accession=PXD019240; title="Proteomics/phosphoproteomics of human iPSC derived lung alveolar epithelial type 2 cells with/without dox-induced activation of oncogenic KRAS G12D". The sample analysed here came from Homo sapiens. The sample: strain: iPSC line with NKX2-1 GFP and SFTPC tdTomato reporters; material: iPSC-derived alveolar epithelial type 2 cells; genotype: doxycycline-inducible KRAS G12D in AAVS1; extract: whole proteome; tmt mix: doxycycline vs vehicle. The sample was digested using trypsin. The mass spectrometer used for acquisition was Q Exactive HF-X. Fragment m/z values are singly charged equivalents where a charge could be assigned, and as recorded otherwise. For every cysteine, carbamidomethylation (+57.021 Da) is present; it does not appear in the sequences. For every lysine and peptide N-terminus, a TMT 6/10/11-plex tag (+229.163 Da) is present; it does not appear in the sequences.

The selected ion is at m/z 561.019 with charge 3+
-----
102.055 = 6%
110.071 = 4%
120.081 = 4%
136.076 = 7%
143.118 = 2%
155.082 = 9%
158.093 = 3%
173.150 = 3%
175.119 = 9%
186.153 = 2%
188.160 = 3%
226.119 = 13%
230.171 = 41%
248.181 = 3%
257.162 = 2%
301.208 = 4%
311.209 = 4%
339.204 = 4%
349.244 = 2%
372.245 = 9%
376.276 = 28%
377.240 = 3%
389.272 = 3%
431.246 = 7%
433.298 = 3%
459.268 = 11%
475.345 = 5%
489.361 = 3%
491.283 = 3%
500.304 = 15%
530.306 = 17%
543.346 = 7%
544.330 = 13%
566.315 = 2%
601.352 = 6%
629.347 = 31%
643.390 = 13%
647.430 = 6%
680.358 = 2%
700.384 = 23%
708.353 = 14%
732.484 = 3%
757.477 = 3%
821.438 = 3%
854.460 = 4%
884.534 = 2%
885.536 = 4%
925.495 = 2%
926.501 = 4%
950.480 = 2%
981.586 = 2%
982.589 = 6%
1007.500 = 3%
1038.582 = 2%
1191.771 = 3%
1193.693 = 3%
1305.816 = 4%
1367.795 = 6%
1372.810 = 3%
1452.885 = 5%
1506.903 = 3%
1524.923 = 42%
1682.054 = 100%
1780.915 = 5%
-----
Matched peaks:
376.276  y1
489.361  y2
647.430  y4
377.240  b1
491.283  b2
349.244  a1
120.081  imm. F
230.171  tag ion
Top hit: FNWKGTIK
Estimated probability: 90%
PTMs: only the fixed ones
Calculated mass: 1680.0331 Da
Intensity explained: 16%
Cleavages seen: 5 of 7
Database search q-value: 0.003
Residues whose order the peaks leave open: W3-K4, G5-T6